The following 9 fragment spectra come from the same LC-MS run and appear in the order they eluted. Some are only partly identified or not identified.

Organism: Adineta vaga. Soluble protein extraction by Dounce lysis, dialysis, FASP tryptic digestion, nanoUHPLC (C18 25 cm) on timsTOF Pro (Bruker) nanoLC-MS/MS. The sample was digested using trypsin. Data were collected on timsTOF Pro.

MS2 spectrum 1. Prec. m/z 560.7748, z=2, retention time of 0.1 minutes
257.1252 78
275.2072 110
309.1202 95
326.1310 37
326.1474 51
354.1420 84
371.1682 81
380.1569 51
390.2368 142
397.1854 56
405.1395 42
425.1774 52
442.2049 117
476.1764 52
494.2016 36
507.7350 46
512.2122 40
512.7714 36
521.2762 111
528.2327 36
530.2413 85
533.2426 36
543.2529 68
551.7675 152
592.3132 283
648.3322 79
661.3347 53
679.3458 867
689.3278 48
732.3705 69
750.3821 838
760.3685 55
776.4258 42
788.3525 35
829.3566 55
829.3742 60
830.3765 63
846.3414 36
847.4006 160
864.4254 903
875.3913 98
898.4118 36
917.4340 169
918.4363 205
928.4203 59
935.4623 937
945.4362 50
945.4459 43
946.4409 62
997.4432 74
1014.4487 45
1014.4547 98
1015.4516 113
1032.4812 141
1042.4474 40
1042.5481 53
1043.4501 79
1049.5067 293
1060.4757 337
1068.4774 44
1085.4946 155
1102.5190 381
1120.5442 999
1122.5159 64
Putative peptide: ANANASAMDKK
Chance of being right: 99%
Molecular formula: C44H77N15O17S
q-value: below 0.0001
Measured neutral mass: 1119.535 Da
Residues whose order the peaks leave open: none
Peak annotations:
| m/z | ion |
|---|---|
| 275.21 | y2 |
| 390.24 | y3 |
| 521.28 | y4 |
| 592.31 | y5 |
| 679.35 | y6 |
| 750.38 | y7 |
| 864.43 | y8 |
| 935.46 | y9 |
| 1049.51 | y10 |
| 257.13 | b3 |
| 371.17 | b4 |
| 442.20 | b5 |
| 846.34 | b9 |
| 661.33 | y6-H2O |
| 732.37 | y7-H2O |
| 847.40 | y8-NH3 |
| 918.44 | y9-NH3 |
| 1032.48 | y10-NH3 |
| 354.14 | b4-NH3 |
| 425.18 | b5-NH3 |
| 512.21 | b6-NH3 |
| 551.77 | prec-H2O++ |
| 1120.54 | prec |

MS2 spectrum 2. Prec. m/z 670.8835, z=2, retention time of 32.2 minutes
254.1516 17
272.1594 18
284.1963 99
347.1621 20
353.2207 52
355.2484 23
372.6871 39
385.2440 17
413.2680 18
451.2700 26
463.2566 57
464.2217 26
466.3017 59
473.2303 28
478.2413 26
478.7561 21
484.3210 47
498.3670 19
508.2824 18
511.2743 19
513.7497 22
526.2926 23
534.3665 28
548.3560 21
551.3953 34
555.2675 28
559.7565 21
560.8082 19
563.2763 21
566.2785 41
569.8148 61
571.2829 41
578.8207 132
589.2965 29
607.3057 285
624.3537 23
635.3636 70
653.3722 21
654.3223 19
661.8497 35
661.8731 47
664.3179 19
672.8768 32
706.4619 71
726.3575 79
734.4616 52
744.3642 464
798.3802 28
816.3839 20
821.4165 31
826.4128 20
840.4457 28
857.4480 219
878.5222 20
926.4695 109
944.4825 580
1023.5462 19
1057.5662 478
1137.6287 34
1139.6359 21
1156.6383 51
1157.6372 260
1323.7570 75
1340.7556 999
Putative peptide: ALVLSLHGSTGTGK
Chance of being right: 99%
Molecular formula: C58H101N17O19
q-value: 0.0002
Measured neutral mass: 1339.752 Da
Residues whose order the peaks leave open: G8-S9, T10-T12, G13-K14
Peak annotations:
| m/z | ion |
|---|---|
| 463.26 | y5 |
| 607.31 | y7 |
| 744.36 | y8 |
| 372.69 | y8++ |
| 857.45 | y9 |
| 944.48 | y10 |
| 1057.57 | y11 |
| 1156.64 | y12 |
| 578.82 | y12++ |
| 635.36 | y13++ |
| 284.20 | b3 |
| 484.32 | b5 |
| 734.46 | b7 |
| 878.52 | b9 |
| 1137.63 | b12 |
| 589.30 | y7-H2O |
| 726.36 | y8-H2O |
| 926.47 | y10-H2O |
| 569.81 | y12-H2O++ |
| 466.30 | b5-H2O |
| 706.46 | a7 |
| 661.87 | prec-H2O++ |
| 1340.76 | prec |
| 451.27 | int. LSLH |

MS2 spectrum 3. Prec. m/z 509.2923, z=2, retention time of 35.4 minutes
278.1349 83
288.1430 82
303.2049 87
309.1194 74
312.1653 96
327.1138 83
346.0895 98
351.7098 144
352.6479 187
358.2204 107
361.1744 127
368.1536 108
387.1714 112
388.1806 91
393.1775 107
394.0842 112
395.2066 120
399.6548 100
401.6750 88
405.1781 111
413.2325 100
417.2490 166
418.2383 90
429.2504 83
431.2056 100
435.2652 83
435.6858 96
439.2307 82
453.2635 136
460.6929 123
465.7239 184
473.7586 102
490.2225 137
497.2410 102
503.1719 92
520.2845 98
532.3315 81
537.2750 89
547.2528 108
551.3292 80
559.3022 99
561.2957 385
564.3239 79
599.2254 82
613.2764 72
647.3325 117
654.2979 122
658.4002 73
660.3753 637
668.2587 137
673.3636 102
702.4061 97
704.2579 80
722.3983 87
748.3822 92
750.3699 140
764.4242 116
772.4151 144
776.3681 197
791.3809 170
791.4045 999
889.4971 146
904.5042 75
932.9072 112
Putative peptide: LIMVGSGGVGK
Chance of being right: 70%
Lower-ranked matches: IIMVGSGGVGK (confidence 30%)
Mass alone cannot separate the I and L versions.
Measured neutral mass: 1016.570 Da
Peak annotations for the leading candidate:
| m/z | ion |
|---|---|
| 303.20 | y3 |
| 417.25 | y5 |
| 561.30 | y7 |
| 660.38 | y8 |
| 791.40 | y9 |
| 904.50 | y10 |
| 358.22 | b3 |

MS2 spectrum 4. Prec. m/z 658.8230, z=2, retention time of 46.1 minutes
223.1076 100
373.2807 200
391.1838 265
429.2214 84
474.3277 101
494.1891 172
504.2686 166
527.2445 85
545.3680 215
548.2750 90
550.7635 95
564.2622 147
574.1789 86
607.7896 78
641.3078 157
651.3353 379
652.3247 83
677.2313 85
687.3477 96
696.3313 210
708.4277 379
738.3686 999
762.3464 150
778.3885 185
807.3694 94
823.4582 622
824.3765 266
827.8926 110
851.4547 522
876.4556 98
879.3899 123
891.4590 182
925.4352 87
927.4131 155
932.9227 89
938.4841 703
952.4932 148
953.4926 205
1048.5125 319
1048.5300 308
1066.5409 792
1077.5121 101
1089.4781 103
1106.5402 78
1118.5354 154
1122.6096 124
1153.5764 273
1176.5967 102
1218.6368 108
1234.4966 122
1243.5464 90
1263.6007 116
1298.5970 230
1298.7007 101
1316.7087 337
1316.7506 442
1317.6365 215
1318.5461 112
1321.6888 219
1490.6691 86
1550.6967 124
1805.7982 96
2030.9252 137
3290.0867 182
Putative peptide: SYNEDYATLIK
Chance of being right: 99%
Molecular formula: C59H89N13O21
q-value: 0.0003
Measured neutral mass: 1315.631 Da
Residues whose order the peaks leave open: S1-Y2, L9-K11
Peak annotations:
| m/z | ion |
|---|---|
| 373.28 | y3 |
| 474.33 | y4 |
| 545.37 | y5 |
| 708.43 | y6 |
| 823.46 | y7 |
| 952.49 | y8 |
| 1066.54 | y9 |
| 494.19 | b4 |
| 1048.53 | y9-H2O |
| 223.11 | a2 |

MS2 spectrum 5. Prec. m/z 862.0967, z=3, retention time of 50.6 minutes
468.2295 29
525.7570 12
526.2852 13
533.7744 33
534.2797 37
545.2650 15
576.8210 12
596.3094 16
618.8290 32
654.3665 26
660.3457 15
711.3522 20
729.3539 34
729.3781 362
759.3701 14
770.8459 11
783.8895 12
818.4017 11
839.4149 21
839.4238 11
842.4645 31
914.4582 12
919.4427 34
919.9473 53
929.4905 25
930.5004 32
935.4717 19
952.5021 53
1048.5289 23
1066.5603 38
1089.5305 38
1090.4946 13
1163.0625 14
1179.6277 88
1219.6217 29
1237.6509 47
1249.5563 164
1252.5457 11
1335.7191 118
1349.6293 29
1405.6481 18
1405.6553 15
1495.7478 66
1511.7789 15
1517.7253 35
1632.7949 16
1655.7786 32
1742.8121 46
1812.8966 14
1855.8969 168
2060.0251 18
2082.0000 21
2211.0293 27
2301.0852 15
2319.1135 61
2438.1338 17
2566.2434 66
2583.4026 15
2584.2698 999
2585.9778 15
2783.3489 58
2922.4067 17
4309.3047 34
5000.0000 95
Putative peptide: HKPYANQINLGVC[+57.0215]C[+57.0215]SIPEELNK
Chance of being right: 99%
Molecular formula: C111H178N32O35S2
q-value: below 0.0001
Measured neutral mass: 2583.268 Da
Residues whose order the peaks leave open: H1-K2, P3-Y4, A5-N6, P17-E18, L20-N21
Peak annotations:
| m/z | ion |
|---|---|
| 729.38 | y6 |
| 842.46 | y7 |
| 929.49 | y8 |
| 1089.53 | y9 |
| 545.27 | y9++ |
| 1249.56 | y10 |
| 1405.65 | y12 |
| 1632.79 | y14 |
| 2319.11 | y20 |
| 526.29 | b4 |
| 711.35 | b6 |
| 839.41 | b7 |
| 952.50 | b8 |
| 533.77 | b9++ |
| 1179.63 | b10 |
| 618.83 | b11++ |
| 1335.72 | b12 |
| 1495.75 | b13 |
| 1655.78 | b14 |
| 1742.81 | b15 |
| 1855.90 | b16 |
| 2082.00 | b18 |
| 2211.03 | b19 |
| 2438.13 | b21 |
| 2301.09 | y20-H2O |
| 935.47 | b8-NH3 |
| 1048.53 | b9-H2O |
| 1219.62 | b11-NH3 |
| 919.44 | b16-H2O++ |
| 919.95 | b16-NH3++ |
| 2584.27 | prec |
| 534.28 | b9++ isotope |

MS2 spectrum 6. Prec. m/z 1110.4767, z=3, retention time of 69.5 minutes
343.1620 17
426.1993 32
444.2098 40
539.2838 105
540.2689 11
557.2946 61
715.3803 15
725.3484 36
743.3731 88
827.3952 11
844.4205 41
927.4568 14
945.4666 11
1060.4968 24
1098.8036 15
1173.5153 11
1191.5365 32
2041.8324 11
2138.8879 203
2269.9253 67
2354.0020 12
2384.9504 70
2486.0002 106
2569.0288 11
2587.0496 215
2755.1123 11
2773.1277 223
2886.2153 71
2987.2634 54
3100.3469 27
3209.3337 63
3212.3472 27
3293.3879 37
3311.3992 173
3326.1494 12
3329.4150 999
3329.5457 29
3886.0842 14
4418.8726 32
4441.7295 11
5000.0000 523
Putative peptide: DNLTLWTTDMPGDNDNAHNEVQDVDDEQK
Chance of being right: 90%
Molecular formula: C136H205N39O57S
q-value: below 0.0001
Measured neutral mass: 3328.408 Da
Residues whose order the peaks leave open: D1-N2, G12-V21, Q22-K29
Peak annotations:
| m/z | ion |
|---|---|
| 2041.83 | y18 |
| 2138.89 | y19 |
| 2269.93 | y20 |
| 2384.95 | y21 |
| 2486.00 | y22 |
| 2587.05 | y23 |
| 2773.13 | y24 |
| 2886.22 | y25 |
| 2987.26 | y26 |
| 3100.35 | y27 |
| 343.16 | b3 |
| 444.21 | b4 |
| 557.29 | b5 |
| 743.37 | b6 |
| 844.42 | b7 |
| 945.47 | b8 |
| 1060.50 | b9 |
| 1191.54 | b10 |
| 2354.00 | b21 |
| 2569.03 | y23-H2O |
| 2755.11 | y24-H2O |
| 426.20 | b4-H2O |
| 539.28 | b5-H2O |
| 540.27 | b5-NH3 |
| 827.40 | b7-NH3 |
| 927.46 | b8-H2O |
| 1173.52 | b10-H2O |
| 715.38 | a6 |
| 3329.42 | prec |

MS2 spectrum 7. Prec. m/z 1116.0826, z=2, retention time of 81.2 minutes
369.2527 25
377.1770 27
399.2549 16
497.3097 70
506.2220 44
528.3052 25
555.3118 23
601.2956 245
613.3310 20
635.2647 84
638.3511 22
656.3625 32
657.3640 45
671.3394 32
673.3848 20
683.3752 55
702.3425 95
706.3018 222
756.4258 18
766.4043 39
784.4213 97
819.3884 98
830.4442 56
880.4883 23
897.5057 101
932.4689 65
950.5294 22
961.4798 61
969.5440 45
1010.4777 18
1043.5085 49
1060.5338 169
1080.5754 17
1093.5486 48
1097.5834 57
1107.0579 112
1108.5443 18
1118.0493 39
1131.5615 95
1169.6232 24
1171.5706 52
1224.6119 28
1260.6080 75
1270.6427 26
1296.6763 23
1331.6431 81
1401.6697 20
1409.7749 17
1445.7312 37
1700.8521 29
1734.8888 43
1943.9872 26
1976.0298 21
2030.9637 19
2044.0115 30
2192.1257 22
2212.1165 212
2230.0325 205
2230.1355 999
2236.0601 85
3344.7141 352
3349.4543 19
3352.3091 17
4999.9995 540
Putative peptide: AALLQPSNVLTLNELGESYAK
Chance of being right: 70%
Measured neutral mass: 2230.151 Da
Peak annotations:
| m/z | ion |
|---|---|
| 1010.48 | y9 |
| 1224.61 | y11 |
| 1734.89 | y16 |
| 1976.03 | y18 |
| 1080.58 | y20++ |
| 369.25 | b4 |
| 497.31 | b5 |

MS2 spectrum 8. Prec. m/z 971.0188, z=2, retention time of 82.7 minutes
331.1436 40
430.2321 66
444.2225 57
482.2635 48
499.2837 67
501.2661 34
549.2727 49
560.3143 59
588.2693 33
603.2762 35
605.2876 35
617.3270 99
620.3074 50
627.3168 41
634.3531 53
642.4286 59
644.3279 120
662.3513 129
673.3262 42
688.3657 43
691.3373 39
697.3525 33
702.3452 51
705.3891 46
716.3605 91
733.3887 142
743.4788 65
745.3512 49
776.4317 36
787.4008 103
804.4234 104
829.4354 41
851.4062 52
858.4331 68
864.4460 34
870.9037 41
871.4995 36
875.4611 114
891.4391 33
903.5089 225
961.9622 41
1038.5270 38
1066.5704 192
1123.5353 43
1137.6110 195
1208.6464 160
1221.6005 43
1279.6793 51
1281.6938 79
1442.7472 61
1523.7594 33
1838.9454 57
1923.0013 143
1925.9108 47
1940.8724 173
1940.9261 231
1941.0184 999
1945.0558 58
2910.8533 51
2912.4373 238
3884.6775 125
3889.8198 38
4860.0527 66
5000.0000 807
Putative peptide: LGLTNYAAAYC[+57.0215]TGLLLAR
Chance of being right: 99%
Molecular formula: C87H141N23O25S
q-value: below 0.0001
Measured neutral mass: 1940.023 Da
Residues whose order the peaks leave open: L1-N5, G13-R18
Peak annotations:
| m/z | ion |
|---|---|
| 642.43 | y6 |
| 743.48 | y7 |
| 903.51 | y8 |
| 1066.57 | y9 |
| 1137.61 | y10 |
| 1208.65 | y11 |
| 1279.68 | y12 |
| 1442.75 | y13 |
| 499.28 | b5 |
| 662.35 | b6 |
| 733.39 | b7 |
| 804.42 | b8 |
| 875.46 | b9 |
| 1038.53 | b10 |
| 482.26 | b5-NH3 |
| 716.36 | b7-NH3 |
| 787.40 | b8-NH3 |
| 858.43 | b9-NH3 |
| 634.35 | a6 |
| 705.39 | a7 |
| 776.43 | a8 |
| 1941.02 | prec |

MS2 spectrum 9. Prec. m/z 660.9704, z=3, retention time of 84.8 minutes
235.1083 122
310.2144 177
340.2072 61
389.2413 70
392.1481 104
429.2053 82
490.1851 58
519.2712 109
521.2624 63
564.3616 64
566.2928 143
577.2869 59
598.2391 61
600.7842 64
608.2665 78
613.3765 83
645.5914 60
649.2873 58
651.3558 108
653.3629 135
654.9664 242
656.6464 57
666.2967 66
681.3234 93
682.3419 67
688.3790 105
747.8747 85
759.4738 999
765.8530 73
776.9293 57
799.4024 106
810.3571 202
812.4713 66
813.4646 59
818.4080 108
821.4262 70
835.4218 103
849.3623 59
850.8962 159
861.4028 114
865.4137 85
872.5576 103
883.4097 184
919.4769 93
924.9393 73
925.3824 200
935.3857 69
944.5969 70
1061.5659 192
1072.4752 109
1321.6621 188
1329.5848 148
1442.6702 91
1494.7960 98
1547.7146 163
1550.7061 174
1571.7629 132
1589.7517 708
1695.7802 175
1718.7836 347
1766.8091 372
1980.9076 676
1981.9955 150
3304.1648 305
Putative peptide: DFEFIEKFDEDYIDR
Chance of being right: 99%
Molecular formula: C91H125N19O31
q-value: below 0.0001
Measured neutral mass: 1979.889 Da
Residues whose order the peaks leave open: D1-F2, Y12-R15
Peak annotations:
| m/z | ion |
|---|---|
| 566.29 | y4 |
| 681.32 | y5 |
| 810.36 | y6 |
| 925.38 | y7 |
| 1072.48 | y8 |
| 600.78 | y9++ |
| 1329.58 | y10 |
| 1442.67 | y11 |
| 1589.75 | y12 |
| 1718.78 | y13 |
| 392.15 | b3 |
| 1571.76 | y12-H2O |
| 850.90 | y13-H2O++ |
| 235.11 | a2 |
| 654.97 | prec-H2O+++ |